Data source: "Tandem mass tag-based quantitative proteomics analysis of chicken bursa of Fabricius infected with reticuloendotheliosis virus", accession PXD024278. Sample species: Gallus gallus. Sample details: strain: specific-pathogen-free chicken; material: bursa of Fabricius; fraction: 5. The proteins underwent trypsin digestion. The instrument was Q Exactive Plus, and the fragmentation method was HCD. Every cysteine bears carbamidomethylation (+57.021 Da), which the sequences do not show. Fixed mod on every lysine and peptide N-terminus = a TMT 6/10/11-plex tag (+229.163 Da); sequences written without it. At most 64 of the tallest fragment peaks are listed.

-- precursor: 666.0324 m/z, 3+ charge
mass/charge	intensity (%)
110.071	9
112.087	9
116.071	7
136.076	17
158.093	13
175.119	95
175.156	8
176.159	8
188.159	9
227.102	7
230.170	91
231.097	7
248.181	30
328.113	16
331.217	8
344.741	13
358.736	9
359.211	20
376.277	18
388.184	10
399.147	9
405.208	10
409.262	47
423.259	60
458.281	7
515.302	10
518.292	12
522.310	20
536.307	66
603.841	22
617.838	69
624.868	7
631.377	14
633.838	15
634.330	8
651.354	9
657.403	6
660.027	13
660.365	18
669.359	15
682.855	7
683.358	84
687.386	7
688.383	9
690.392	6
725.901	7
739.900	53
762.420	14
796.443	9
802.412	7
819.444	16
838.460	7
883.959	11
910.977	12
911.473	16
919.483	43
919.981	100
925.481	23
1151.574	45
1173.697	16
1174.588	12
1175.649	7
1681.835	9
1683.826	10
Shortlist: {"EKEPEYMLITER": "99%"}
Molecular formula: C83[13C]8H148N18[15N]2O27S | Share of listed intensity explained: 58% | Neutral mass: 1995.075 Da | Stretches of unproven order: P4-E5, T10-E11
Fragment matches:
imm(R-NH3) 112.09
imm(Y) 136.08
y1-NH3 158.09
y1 175.12
EP internal 227.10
tag ion 230.17
TE internal 231.10
a1 331.22
b2++ 358.74
b1 359.21
y3-NH3 388.18
y3 405.21
b3++ 423.26
y4 518.29
b5++ 536.31
b6++ 617.84
y5 631.38
p-H2O+++ 660.03
p-H2O+++ 13C 660.37
b7++ 683.36
b8++ 739.90
y6 762.42
b9++ 796.44
y11++ 819.44
b10-NH3++ 838.46
y7 925.48
y9 1151.57